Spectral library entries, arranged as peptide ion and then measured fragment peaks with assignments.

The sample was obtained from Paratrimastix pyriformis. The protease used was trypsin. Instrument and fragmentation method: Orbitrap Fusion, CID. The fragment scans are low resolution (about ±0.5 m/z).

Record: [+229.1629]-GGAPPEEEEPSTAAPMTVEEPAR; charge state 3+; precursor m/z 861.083
343.16/7 y3+
344.40/5
415.23/14 b3+
416.20/8
428.22/8
472.25/9 y4+
498.78/5
515.10/11 y9++
515.75/14
551.04/5 y10++
563.57/7
601.22/18 y5+
602.27/10
688.26/12
697.13/17 b12-H2O++
700.32/8 y6+
705.91/5 b12++
711.23/7
719.98/8 y14-H2O++
723.50/6
728.67/14 y14++
729.60/54
732.16/37 b13-H2O++
732.97/100
739.06/7
741.77/17 b13++
758.70/10
768.39/6
777.01/36 b14++
777.74/23
801.43/11 y7+
826.24/6
843.64/5
849.75/15
867.47/7 b7+
932.82/4
982.30/12
983.07/13
991.87/6
996.34/6 b8+
997.28/9
1029.46/48 y9+
1030.46/56
1031.50/21
1032.37/5
1056.20/7
1100.59/21 y10+
1101.48/26
1102.48/17
1103.58/5
1120.67/8
1125.59/36 b9+
1126.65/50
1127.66/15
1171.53/5 y11+
1172.53/8
1173.49/5
1457.77/6
1458.85/6
1482.64/7
1483.75/4
1552.73/7 b14+
1553.78/16
1554.64/6
How sure: high, 99%

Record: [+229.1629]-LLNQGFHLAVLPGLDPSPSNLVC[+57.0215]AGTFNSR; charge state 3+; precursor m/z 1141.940
383.08/8
456.75/6 y8++
506.14/19 y4-NH3+ or y9++
511.47/7
520.32/36 b7++
554.72/7
576.94/29 b8++
612.38/52 b9++
613.49/7
648.01/17
661.88/100 b10++
662.68/17
712.29/7 y13++
718.69/66 b11++
752.46/9 y7+
755.29/16 b5+ or y14++
804.03/23 y15++
805.32/8
852.10/13 b14++
902.26/11
903.07/12
909.72/71 b15++ or y26+++
910.50/11
912.23/25 y8+
913.16/9 y8+ 13C
958.17/7 b16++
986.22/7 y19-H2O++
995.14/37 y19++
996.49/9
997.29/6
1001.71/6 b17++
1011.57/11 y9+
1021.73/8 b7-H2O+
1043.03/8
1051.83/19 y20++
1095.47/8
1106.57/6 y10-H2O+
1110.53/11
1124.57/7 y10+
1208.04/9
1256.73/9 b22++
1257.34/15
1258.44/6
1262.81/7
1290.21/9
1291.16/7
1323.03/27 b10+
1401.24/6 b25++
1422.79/10 y13+
1423.74/7 y13+ 13C
1434.11/6
1435.92/37 b11+
1436.87/32 b11+ 13C
1437.81/10
1606.84/50 y15+
1607.88/47 y15+ 13C
1608.96/14
1721.80/7 y16+
1722.78/11
1818.15/10 b15+
1819.20/9 b15+ 13C
1989.30/36 y19+
1990.21/24 y19+ 13C
1991.21/10
How sure: high, 99%

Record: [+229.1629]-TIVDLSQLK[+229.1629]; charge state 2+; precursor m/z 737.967
230.26/16
287.07/7
303.20/6 a1+
331.29/18 b1+
376.31/37 y1+
416.21/8 a2+
430.35/10
444.29/21 b2+
447.28/77
489.18/18 y2+
501.26/8
543.45/15 b3+
562.26/10
600.37/6 y3-NH3+
616.25/50
617.31/17
633.33/18
644.93/10
658.34/98 b4+
659.18/10 b4+ 13C
660.17/14
702.86/21
704.40/39 y4+
707.03/21
711.57/11
713.04/7
715.92/18
716.81/28
717.86/44
720.08/11
721.11/10
722.14/22
723.38/8
725.93/12
726.59/10
729.12/100 prec-H2O++
771.42/22 b5+
778.26/7
812.22/8
813.06/7
816.53/7
817.48/78 y5+
842.60/18
858.53/12 b6+
859.63/44
862.08/10
907.60/7
913.24/33
932.66/37 y6+
968.51/11 b7-H2O+
974.67/12
986.52/14 b7+
1028.73/61
1031.68/37 y7+
1045.67/15
1099.59/20 b8+
1100.55/6 b8+ 13C
1144.76/25 y8+
1245.91/18
1316.89/9
1317.80/22
1318.89/27
1319.90/23
1320.82/15
How sure: high, 99%

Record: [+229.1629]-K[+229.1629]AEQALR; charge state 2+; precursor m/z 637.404
230.20/6
359.26/3 y3+
394.36/6
458.11/7
469.31/6
470.14/5
471.09/2
479.71/6
487.23/44 y4+
488.47/3
493.76/29 b5++
522.77/3
536.27/3
542.01/2
550.25/38 b6++
551.13/8
558.27/3
559.20/31
560.18/24
580.06/2
587.36/15 b1+
588.50/3 b1+ 13C
598.27/6 y5-H2O+
599.16/7 y5-NH3+
605.27/7
607.35/61
608.20/5
609.96/2
614.29/2
616.24/34 y5+
617.49/2
620.25/9
625.14/2
626.09/4
628.66/100 prec-H2O++
629.68/8
630.89/4
631.65/3
658.31/6 b2+
687.32/16 y6+
759.36/7 a3+
787.42/47 b3+
788.46/3 b3+ 13C
796.82/2
831.36/2
832.32/2
875.40/2
915.45/3 b4+
958.48/2
986.56/12 b5+
1044.60/13
1058.58/2
1071.57/3
1099.63/35 b6+
1100.67/3 b6+ 13C
1101.46/8
1102.37/4
1115.57/7
1116.59/12
1117.66/12
1118.62/58
1119.69/49
1121.34/6
1147.45/2
How sure: high, 99%

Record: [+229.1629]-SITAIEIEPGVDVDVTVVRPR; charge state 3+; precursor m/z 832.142
317.25/5 b1+
343.26/4
376.32/7
413.90/51 y7++
456.20/5
471.31/4 y8++
490.25/4
520.93/37 y9++
527.31/4 y4+
531.28/7 b3+
555.28/5
562.34/4
583.08/5
584.15/6
589.34/10
602.32/13 b4+
603.40/5 b4+ 13C
686.37/6
696.41/13
705.10/100 y13++
710.36/5 y6-NH3+
715.43/16 b5+
727.33/7
729.29/9
732.44/12
733.72/5
754.94/6
760.82/5
762.67/4
809.23/7
810.31/10
811.17/6
814.35/5
815.37/4
817.68/5
820.83/4
823.58/7
826.62/5
844.51/24 b6+
845.55/9 b6+ 13C
890.88/5
924.37/5
941.40/4 y8+
957.64/18 b7+
967.93/8
1015.74/6
1033.29/10 y19++
1051.98/8
1058.79/5
1086.67/36 b8+
1087.77/28 b8+ 13C
1089.17/4
1090.09/6 y20++
1112.70/8
1133.65/5
1138.66/5
1169.35/10
1170.85/14
1391.81/5
1408.86/5 y13+
1409.75/6
1454.87/5 b12+
1668.95/6 b14+
1669.95/4 b14+ 13C
How sure: high, 99%

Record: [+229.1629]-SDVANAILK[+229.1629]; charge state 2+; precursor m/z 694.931
230.21/17
317.21/6 b1+
352.40/5
353.37/6
376.21/51 y1+
432.18/90 b2+
489.32/64 y2+
503.17/7 a3+
531.23/30 b3+
574.27/6 a4+
593.20/6
602.28/64 b4+
616.99/12
618.16/6
619.31/5
629.65/5
630.92/36
661.65/5
662.83/23
663.76/7
671.76/8
672.53/9
673.53/42 y4+
676.54/8
677.36/5
678.46/7
679.62/7
680.45/11
681.11/32
681.77/33
682.73/25
683.46/36
686.08/100 prec-H2O++
688.14/11
703.40/18
704.27/14
705.18/10
706.22/5
711.72/5
716.29/23 b5+
759.32/7 a6+
786.63/5
787.49/75 y5+
858.55/43 y6+
859.60/6 y6+ 13C
872.51/6 a7+
897.77/8
900.49/49 b7+
901.62/5 b7+ 13C
946.56/6
954.75/6
957.60/65 y7+
958.81/9
1013.64/38 b8+
1014.82/5 b8+ 13C
1031.53/8
1072.75/15 y8+
1159.65/17
1216.77/6
1230.82/17
1231.75/20
1232.77/40
1233.78/42
1234.84/16
How sure: high, 99%